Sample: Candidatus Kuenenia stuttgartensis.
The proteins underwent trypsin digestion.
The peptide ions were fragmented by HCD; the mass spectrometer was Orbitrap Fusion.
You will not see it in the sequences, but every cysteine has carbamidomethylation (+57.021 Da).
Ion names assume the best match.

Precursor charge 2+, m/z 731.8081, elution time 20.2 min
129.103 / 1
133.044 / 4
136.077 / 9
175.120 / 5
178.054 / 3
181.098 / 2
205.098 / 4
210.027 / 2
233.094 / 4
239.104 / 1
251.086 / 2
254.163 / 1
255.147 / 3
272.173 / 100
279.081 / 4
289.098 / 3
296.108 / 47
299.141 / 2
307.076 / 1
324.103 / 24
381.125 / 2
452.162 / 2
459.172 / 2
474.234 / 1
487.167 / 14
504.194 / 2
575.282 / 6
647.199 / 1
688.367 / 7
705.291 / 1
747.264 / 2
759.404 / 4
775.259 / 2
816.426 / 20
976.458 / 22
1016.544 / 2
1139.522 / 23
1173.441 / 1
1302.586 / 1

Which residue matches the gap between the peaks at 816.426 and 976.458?
The gap equals 160.032 and corresponds to cysteine (C) with carbamidomethylation, which has a residue mass of 160.031.

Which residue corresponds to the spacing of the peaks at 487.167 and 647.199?
The distance between the peaks is 160.032, which fits the residue mass of cysteine (C) with carbamidomethylation, 160.031.

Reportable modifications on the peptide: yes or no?
No, none.

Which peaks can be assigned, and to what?
175.120 = y1 +R, 272.173 = y2 +P, 474.234 = y4 +SD, 575.282 = y5 +T, 688.367 = y6 +L, 759.404 = y7 +A, 816.426 = y8 +G, 976.458 = y9 +C, 1139.522 = y10 +Y, 1302.586 = y11 +Y, 324.103 = b2 +CY, 487.167 = b3 +Y, 647.199 = b4 +C, 775.259 = b6 +GA, 254.163 = y2-H2O, 255.147 = y2-NH3, 1173.441 = b10-H2O, 133.044 = a1, 296.108 = a2, 459.172 = a3, 747.264 = a6, 289.098 = int(CGA), 381.125 = int(YCG), 452.162 = int(YCGA), 136.077 = imm. Y

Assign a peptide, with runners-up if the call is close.
CYYCGALTSDPR
Estimated probability: 0.99
Other candidates: none